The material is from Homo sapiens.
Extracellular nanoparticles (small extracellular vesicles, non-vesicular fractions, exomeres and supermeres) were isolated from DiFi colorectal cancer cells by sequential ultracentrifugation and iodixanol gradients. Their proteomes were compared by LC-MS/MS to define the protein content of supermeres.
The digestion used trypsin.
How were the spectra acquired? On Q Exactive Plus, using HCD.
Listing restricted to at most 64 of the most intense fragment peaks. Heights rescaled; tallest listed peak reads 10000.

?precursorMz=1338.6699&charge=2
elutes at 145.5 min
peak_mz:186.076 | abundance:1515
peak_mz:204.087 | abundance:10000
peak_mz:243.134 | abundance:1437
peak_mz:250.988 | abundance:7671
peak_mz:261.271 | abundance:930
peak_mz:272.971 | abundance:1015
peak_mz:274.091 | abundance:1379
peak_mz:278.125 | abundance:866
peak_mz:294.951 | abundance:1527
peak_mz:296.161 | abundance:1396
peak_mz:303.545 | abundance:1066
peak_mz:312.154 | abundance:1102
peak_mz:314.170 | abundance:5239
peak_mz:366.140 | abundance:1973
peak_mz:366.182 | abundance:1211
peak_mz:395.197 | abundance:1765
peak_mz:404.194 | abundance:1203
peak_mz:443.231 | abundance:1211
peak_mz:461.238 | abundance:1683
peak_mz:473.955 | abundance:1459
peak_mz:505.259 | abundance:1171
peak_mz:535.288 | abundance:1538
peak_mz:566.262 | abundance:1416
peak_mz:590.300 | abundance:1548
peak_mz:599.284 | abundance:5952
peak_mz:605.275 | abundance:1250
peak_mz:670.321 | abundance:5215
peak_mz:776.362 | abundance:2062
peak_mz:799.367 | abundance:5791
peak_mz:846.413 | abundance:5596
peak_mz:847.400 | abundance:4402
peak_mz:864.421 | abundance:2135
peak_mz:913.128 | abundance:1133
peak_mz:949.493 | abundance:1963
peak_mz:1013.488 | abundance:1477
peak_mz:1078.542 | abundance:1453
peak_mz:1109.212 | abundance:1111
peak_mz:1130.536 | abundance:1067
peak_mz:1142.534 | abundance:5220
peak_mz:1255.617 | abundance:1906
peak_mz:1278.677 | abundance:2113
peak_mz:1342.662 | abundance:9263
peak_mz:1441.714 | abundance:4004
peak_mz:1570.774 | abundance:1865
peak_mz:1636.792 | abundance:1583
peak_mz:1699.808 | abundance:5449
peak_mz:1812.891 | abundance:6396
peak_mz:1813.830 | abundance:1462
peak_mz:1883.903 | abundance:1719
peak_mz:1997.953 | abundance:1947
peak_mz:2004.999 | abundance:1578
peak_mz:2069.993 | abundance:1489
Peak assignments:
395.197  y(3) +M(+15.99)TK
599.284  y(5) +GF
670.321  y(6) +A
799.367  y(7) +E
1013.488  y(9) +TI
1142.534  y(10) +E
1255.617  y(11) +I
1342.662  y(12) +S
1441.714  y(13) +V
1570.774  y(14) +E
1699.808  y(15) +E
1812.891  y(16) +L
1883.903  y(17) +A
1997.953  y(18) +N
243.134  b(2) +EL
314.170  b(3) +A
461.238  b(4) +F
864.421  b(8)
535.288  y(5)-CH4SO
949.493  y(9)-CH4SO
1078.542  y(10)-CH4SO
2004.999  y(19)-CH4SO
296.161  b(3)-H2O
443.231  b(4)-H2O
590.300  b(5)-H2O
776.362  b(7)-NH3
846.413  b(8)-H2O
847.400  b(8)-NH3
366.182  int(AFF)
404.194  int(FANA)
Plausible peptides:
  ELAFFANALEEVSIETIEAGFM(+15.99)TK [99%]
PTMs: oxidation on M22
Calculated monoisotopic mass: 2675.3040 Da
Precursor error: +7.9 ppm
Intensity explained: 68%
Bond coverage: 17 of 23
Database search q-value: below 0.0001
Source protein: Isocitrate dehydrogenase [NADP] cytoplasmic (IDH1, O75874)
Species: Homo sapiens
Neutral mass: 2675.325 Da